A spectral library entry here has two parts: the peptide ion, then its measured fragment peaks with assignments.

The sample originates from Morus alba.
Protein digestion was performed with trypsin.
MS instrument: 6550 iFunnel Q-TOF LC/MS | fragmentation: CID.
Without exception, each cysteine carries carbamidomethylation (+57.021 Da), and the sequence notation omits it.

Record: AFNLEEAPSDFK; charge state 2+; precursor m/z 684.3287
70.065/21 "Imm-P"
74.059/16
86.095/49 "Imm-L/I"
87.053/45
110.069/22
120.079/41 "Imm-F"
140.067/22
147.111/19 "y1+"
158.091/15
186.083/17
191.120/33 "a2+"
200.141/56
219.116/55 "b2+"
228.135/27 "int NL"
251.135/30
262.116/19 "int FN"
272.118/14
294.183/17 "y2+"
300.114/24
333.153/96 "b3+"
369.289/13
371.150/20
379.194/11
383.196/11
400.175/14
403.182/12
418.243/43 "a4+"
443.205/14
446.235/66 "b4+"
462.190/12
487.210/20
547.287/11 "a5+"
549.762/19
551.171/24
575.273/67 "b5+"
593.295/100 "y5+"
610.837/26
643.813/23
654.825/12
664.326/58 "y6+"
666.301/13
666.646/30
675.305/31
675.749/17
677.706/11
687.295/18 "b6-NH3+"
692.874/17
693.300/13
704.322/32 "b6+"
723.812/12
747.359/11 "a7+"
756.363/12
759.359/11
775.359/34 "b7+"
793.371/71 "y7+"
835.426/12
844.670/20
904.407/14 "y8-H2O+"
922.406/58 "y8+"
1005.534/13
1035.502/19 "y9+"
1036.484/26
1149.552/23 "y10+"
1150.607/11
Posterior probability: 99%